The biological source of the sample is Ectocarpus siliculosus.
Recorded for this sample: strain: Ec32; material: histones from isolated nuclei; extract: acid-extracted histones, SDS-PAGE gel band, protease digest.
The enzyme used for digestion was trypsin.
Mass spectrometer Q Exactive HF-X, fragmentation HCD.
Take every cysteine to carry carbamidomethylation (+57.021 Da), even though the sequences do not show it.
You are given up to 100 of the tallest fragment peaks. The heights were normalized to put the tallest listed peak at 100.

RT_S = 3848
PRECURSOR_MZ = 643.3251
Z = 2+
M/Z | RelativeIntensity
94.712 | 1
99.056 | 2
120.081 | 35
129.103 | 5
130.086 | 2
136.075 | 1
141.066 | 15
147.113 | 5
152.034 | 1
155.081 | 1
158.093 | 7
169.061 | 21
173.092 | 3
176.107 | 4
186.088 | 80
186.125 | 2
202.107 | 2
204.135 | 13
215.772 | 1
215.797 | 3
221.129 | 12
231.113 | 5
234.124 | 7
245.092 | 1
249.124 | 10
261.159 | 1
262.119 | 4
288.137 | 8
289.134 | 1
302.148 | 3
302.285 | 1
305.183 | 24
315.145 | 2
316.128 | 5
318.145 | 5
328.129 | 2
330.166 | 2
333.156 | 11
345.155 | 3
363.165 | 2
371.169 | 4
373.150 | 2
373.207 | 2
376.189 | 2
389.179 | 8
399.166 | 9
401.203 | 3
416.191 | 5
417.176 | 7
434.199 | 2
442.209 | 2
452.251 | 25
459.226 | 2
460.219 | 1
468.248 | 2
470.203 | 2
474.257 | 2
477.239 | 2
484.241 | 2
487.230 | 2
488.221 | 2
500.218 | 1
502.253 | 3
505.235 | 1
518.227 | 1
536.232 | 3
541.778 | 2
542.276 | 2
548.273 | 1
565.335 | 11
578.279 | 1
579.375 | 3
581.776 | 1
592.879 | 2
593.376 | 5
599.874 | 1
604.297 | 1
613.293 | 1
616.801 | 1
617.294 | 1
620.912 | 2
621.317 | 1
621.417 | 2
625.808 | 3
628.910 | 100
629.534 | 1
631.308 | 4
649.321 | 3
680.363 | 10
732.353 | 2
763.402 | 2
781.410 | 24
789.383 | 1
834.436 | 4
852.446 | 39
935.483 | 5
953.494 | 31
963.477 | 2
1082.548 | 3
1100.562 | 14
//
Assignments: y1+ = 147.11 | y2+ = 204.14 | y3+ = 305.18 | y4+ = 452.25 | y5+ = 565.34 | y6+ = 680.36 | y7+ = 781.41 | y8+ = 852.45 | y9+ = 953.49 | y10+ = 1100.56 | b2+ = 186.09 | b3+ = 333.16 | y1-H2O+ = 129.10 | y1-NH3+ = 130.09 | y2-H2O+ = 186.13 | y7-H2O+ = 763.40 | y8-H2O+ = 834.44 | y9-H2O+ = 935.48 | y9-H2O++ = 468.25 | y10-H2O+ = 1082.55 | y10-H2O++ = 541.78 | y10-NH3++ = 542.28 | b2-NH3+ = 169.06 | b3-H2O+ = 315.15 | b3-NH3+ = 316.13 | b4-H2O+ = 416.19 | b4-NH3+ = 417.18 | b5-H2O+ = 487.23 | a2+ = 158.09 | internal TA-H2O = 155.08 | internal TA = 173.09 | internal FT-CO = 221.13 | internal FT-H2O = 231.11 | internal NF-CO = 234.12 | internal FT = 249.12 | internal IF = 261.16 | internal NF = 262.12 | internal TDI = 330.17 | internal NFT-H2O = 345.16 | internal NFT = 363.17 | internal DIF = 376.19 | internal ATDI = 401.20 | internal TDIF = 477.24 | imm(F) = 120.08
Best match: ANFTATDIFTGK, probability 99%
PTMs: none; Molecular formula: C58H88N14O19; Theoretical neutral mass: 1284.6350 Da; Bond coverage: 10 of 11; From protein: Translation initiation factor 5A C-terminal domain-containing protein (Esi_0000_0612, D8LBS0); Organism: Ectocarpus siliculosus; Measured neutral mass: 1284.636 Da; Residues whose order the peaks leave open: A1-N2